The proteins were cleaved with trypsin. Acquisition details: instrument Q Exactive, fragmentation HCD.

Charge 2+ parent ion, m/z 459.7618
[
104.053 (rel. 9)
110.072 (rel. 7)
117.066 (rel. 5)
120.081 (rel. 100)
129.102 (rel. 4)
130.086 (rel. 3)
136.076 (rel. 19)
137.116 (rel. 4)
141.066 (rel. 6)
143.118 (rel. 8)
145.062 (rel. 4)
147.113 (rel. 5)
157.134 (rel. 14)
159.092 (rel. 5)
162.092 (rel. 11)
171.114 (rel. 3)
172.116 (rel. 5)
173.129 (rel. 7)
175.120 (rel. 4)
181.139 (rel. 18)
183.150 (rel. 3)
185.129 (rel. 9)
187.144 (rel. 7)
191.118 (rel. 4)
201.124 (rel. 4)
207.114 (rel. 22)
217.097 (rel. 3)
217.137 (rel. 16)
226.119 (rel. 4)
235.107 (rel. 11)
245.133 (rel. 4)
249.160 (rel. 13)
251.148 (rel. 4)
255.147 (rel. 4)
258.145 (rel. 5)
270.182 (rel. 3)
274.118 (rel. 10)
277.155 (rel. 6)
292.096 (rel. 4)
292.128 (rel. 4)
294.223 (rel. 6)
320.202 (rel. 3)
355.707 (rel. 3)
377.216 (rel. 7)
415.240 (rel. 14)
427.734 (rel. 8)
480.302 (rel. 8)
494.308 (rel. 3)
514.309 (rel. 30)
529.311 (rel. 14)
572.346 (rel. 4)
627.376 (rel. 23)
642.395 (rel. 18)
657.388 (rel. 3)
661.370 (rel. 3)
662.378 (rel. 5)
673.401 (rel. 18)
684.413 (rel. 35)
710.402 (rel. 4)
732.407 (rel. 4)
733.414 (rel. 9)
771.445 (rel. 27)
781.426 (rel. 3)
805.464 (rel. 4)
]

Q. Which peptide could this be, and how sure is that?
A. FSGIVFSR[Label:13C(6)]
Confidence: 0.99

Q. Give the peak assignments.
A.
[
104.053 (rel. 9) n/a
110.072 (rel. 7) n/a
117.066 (rel. 5) int. SG-CO
120.081 (rel. 100) immonium F
129.102 (rel. 4) n/a
130.086 (rel. 3) n/a
136.076 (rel. 19) n/a
137.116 (rel. 4) n/a
141.066 (rel. 6) n/a
143.118 (rel. 8) int. GI-CO
145.062 (rel. 4) int. SG
147.113 (rel. 5) n/a
157.134 (rel. 14) n/a
159.092 (rel. 5) n/a
162.092 (rel. 11) n/a
171.114 (rel. 3) int. GI
172.116 (rel. 5) n/a
173.129 (rel. 7) n/a
175.120 (rel. 4) n/a
181.139 (rel. 18) y1
183.150 (rel. 3) n/a
185.129 (rel. 9) n/a
187.144 (rel. 7) n/a
191.118 (rel. 4) n/a
201.124 (rel. 4) n/a
207.114 (rel. 22) a2
217.097 (rel. 3) b2-H2O
217.137 (rel. 16) n/a
226.119 (rel. 4) n/a
235.107 (rel. 11) b2
245.133 (rel. 4) n/a
249.160 (rel. 13) n/a
251.148 (rel. 4) y2-NH3
255.147 (rel. 4) n/a
258.145 (rel. 5) int. SGI
270.182 (rel. 3) int. GIV
274.118 (rel. 10) b3-H2O
277.155 (rel. 6) n/a
292.096 (rel. 4) n/a
292.128 (rel. 4) b3
294.223 (rel. 6) n/a
320.202 (rel. 3) n/a
355.707 (rel. 3) n/a
377.216 (rel. 7) y7-H2O(2+)
415.240 (rel. 14) y3
427.734 (rel. 8) n/a
480.302 (rel. 8) n/a
494.308 (rel. 3) n/a
514.309 (rel. 30) y4
529.311 (rel. 14) n/a
572.346 (rel. 4) n/a
627.376 (rel. 23) n/a
642.395 (rel. 18) n/a
657.388 (rel. 3) n/a
661.370 (rel. 3) n/a
662.378 (rel. 5) n/a
673.401 (rel. 18) n/a
684.413 (rel. 35) y6
710.402 (rel. 4) n/a
732.407 (rel. 4) n/a
733.414 (rel. 9) n/a
771.445 (rel. 27) y7
781.426 (rel. 3) n/a
805.464 (rel. 4) n/a
]

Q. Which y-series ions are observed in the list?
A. y1, y3, y4, y6 and y7.

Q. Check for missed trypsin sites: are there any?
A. Count: 0.

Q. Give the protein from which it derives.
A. Acetoacetyl-CoA synthetase (AACS, Q86V21), residues 68 to 75.

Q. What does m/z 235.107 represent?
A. Identity of m/z 235.107: b2 - the first 2 residues (FS), charge 1+.